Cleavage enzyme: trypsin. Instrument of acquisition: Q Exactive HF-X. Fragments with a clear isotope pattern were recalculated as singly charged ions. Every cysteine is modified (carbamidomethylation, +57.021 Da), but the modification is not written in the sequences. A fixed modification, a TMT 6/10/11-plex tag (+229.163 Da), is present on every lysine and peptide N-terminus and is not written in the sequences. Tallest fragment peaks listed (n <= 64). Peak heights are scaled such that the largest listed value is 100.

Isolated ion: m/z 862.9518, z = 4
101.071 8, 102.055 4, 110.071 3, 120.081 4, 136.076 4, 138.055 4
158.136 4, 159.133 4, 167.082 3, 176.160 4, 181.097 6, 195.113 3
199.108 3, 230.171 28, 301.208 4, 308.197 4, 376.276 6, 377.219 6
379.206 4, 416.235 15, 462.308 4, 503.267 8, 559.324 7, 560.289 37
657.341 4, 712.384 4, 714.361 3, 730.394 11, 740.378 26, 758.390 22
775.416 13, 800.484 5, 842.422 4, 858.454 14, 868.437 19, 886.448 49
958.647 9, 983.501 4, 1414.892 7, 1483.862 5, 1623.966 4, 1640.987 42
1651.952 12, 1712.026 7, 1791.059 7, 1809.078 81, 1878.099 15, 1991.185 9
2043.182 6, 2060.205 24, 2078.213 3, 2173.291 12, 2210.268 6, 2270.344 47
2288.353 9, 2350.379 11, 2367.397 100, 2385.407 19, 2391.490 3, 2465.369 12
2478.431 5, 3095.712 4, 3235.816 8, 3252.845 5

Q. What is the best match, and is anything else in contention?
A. {"ADSGPTQPPLS[+79.9663]LS[+79.9663]PAPETKRPGQAAK": "confident"}

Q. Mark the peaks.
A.
- 101.07: immonium Q
- 102.06: immonium E
- 181.10: internal PT-H2O
- 195.11: internal PP
- 199.11: internal PT
- 230.17: cleaved tag
- 301.21: b1
- 308.20: internal PPL
- 376.28: y1
- 416.24: b2
- 503.27: b3
- 560.29: b4
- 657.34: b5
- 730.39: a6
- 740.38: b6-H2O
- 758.39: b6
- 800.48: y6
- 858.45: precursor-H2O^4+
- 868.44: b7-H2O
- 886.45: b7
- 983.50: b8
- 1414.89: y9
- 1623.97: y11-NH3
- 1640.99: y11
- 1712.03: y12
- 1791.06: y13-H2O
- 1809.08: y13
- 1878.10: y14-H3PO4
- 1991.19: y15-H3PO4
- 2465.37: y19-H3PO4